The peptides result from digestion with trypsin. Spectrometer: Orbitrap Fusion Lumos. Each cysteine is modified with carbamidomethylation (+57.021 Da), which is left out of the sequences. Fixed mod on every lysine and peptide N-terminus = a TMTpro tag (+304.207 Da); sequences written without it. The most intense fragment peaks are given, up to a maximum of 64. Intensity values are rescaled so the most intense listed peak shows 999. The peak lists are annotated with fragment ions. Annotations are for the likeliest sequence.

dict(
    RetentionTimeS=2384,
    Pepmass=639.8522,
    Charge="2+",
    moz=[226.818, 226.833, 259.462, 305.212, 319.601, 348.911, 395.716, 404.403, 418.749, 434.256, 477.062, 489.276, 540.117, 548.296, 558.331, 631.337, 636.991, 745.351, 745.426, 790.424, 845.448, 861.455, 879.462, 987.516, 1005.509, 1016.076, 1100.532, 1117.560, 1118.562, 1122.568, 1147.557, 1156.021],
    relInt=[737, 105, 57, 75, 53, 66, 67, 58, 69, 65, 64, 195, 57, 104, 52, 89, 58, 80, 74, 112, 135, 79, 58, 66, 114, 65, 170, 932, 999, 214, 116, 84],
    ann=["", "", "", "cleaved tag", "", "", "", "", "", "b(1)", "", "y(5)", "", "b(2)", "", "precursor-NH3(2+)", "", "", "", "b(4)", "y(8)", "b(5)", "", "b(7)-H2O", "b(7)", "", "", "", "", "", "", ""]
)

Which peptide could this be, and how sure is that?
Q(+0.98)NLEASGVR
Match confidence: very strong
Competing matches: none

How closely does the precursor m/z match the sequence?
Expected m/z 639.8523; deviation -0.1 ppm.